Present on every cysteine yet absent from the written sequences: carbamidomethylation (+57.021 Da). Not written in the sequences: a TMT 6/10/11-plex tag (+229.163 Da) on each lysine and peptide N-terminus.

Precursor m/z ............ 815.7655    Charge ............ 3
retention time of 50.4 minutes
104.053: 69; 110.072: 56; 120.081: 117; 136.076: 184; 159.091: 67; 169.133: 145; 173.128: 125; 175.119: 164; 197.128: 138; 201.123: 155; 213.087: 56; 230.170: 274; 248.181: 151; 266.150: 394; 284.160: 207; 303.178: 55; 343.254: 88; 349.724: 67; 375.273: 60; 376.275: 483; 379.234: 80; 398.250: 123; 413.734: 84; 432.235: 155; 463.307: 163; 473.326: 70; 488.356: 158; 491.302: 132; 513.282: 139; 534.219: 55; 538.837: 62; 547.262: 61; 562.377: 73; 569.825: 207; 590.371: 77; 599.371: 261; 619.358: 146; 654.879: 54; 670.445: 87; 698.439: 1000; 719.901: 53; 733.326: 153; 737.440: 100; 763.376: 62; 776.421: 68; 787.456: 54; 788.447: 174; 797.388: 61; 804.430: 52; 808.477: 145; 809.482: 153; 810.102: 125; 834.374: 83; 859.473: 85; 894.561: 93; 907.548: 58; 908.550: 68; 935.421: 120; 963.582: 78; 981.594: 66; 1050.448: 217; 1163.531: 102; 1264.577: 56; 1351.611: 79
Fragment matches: b6 at 698.439, PVS-18 internal at 266.150, intact tag at 230.170, b5 at 599.371, y9 at 1050.448, PVS internal at 284.160, y1 at 175.119, y3 at 432.235, y6 at 733.326, y8 at 935.421, y10 at 1163.531, b8 at 894.561, b1 at 343.254, a6 at 670.445, y7 at 834.374, y12 at 1351.611, b9-18 at 963.582, immonium W at 159.091, b9 at 981.594, y4 at 547.262, y11 at 1264.577
Top candidate: IAGAGVPVSLSTIDTTGEDWAR
Assignment confidence: 99%
Alternative assignments: n/a
Mods: only the fixed ones
Monoisotopic mass: 2444.2750 Da
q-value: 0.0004

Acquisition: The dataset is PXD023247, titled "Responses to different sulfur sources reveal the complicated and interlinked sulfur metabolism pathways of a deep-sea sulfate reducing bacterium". The material is from Oceanidesulfovibrio marinus. Conditions of this sample: run type: fraction series; strain: CS1; material: cells. The protease here was trypsin. These are HCD spectra acquired on Q Exactive Plus.